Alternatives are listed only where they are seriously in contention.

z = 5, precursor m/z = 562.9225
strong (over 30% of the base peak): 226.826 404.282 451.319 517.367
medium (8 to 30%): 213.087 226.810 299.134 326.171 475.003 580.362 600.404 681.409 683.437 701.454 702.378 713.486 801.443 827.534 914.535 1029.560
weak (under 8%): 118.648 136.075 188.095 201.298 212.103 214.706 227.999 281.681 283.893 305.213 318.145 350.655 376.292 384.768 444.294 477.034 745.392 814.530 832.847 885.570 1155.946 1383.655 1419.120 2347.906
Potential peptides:
#1 [+304.2071]-VIPSIAYTEPEVAWVGLTEK[+304.2071] (prob. 90%)
PTMs: a TMTpro tag on the N-terminus and a TMTpro tag on K20; Formula: C119[13C]14H210N24[15N]4O37; Theoretical neutral mass: 2809.5763 Da; Share of listed intensity explained: 34%; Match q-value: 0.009; Measured neutral mass: 2809.576 Da; Order not shown by the fragments: P3-S4, Y7-L17
Fragment ions:
Imm-Y: 136.075
y2-H2O 2+: 281.681
tag ion: 305.213
int. PEV: 326.171
a1: 376.292
b1: 404.282
y1: 451.319
b2: 517.367
y2: 580.362
y3: 681.409
b4-H2O: 683.437
b4: 701.454
b5: 814.530
b6: 885.570

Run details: Digestion enzyme: trypsin. Note that the instrument was Orbitrap Fusion Lumos.